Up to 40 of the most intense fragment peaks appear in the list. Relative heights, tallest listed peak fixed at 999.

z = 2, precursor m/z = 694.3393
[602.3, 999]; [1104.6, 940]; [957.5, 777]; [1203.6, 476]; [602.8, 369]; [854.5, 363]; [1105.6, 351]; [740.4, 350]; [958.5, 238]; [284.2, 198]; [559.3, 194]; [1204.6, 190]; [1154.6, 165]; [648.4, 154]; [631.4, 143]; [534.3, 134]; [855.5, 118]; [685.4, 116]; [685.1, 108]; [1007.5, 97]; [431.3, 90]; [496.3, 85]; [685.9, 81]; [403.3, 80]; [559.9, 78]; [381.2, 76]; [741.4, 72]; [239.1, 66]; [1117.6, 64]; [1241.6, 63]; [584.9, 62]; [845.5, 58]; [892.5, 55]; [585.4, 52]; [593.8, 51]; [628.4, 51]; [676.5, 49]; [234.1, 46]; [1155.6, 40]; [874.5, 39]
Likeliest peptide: AIVFCNPFDFSK
Probability: 0.99
PTMs: none | Chemical formula: C66H94N14O17S | Theoretical neutral mass: 1386.6642 Da | Matched intensity: 83% | Bond coverage: 9 of 11 | Measured neutral mass: 1386.664 Da | Order not fixed by the main ion series: A1-I2, P7-F8
Labelled peaks: 234.1 = y2, 284.2 = b3, 381.2 = y3, 403.3 = a4, 431.3 = b4, 496.3 = y4, 534.3 = b5, 602.3 = y10^2+, 631.4 = b6-17, 648.4 = b6, 685.4 = parent-18^2+, 740.4 = y6, 741.4 = y6 isotope, 854.5 = y7, 855.5 = y7 isotope, 874.5 = b8-18, 892.5 = b8, 957.5 = y8, 958.5 = y8 isotope, 1007.5 = b9, 1104.6 = y9, 1105.6 = y9 isotope, 1154.6 = b10, 1155.6 = b10 isotope, 1203.6 = y10, 1204.6 = y10 isotope, 1241.6 = b11

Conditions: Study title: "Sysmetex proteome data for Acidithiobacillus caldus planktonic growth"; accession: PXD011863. This one is from Acidithiobacillus caldus. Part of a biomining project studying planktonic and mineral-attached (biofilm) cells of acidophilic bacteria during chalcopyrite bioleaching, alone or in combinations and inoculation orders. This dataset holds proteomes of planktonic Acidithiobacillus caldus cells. Recorded for this sample: material: planktonic cells. The protease used was trypsin. Measured on LTQ Orbitrap Elite. Fragments were measured at unit resolution, so match them within 0.5 m/z.